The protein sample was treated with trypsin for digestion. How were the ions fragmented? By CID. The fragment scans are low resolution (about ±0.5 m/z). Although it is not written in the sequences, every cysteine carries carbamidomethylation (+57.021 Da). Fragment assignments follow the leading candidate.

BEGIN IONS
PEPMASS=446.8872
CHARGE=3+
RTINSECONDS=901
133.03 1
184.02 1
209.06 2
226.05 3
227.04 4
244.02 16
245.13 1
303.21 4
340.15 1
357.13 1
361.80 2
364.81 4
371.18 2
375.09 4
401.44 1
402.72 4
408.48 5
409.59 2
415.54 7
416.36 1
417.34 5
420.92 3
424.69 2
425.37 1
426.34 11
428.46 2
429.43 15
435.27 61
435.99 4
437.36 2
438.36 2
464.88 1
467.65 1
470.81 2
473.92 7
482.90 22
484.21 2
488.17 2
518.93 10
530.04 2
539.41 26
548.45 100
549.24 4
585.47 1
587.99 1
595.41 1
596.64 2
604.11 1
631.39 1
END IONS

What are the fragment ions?
y6^2+	361.80
y7^2+	426.34
y8^2+	482.90
y9^2+	548.45
b2	244.02
b3	375.09
b7^2+	428.46
y9-H2O^2+	539.41
b2-H2O	226.05
b2-NH3	227.04

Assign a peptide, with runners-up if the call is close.
1) DQMIEHTISHK: 99%

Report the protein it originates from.
DNA-directed RNA polymerase subunit omega (rpoZ, O35011), residues 35 to 45.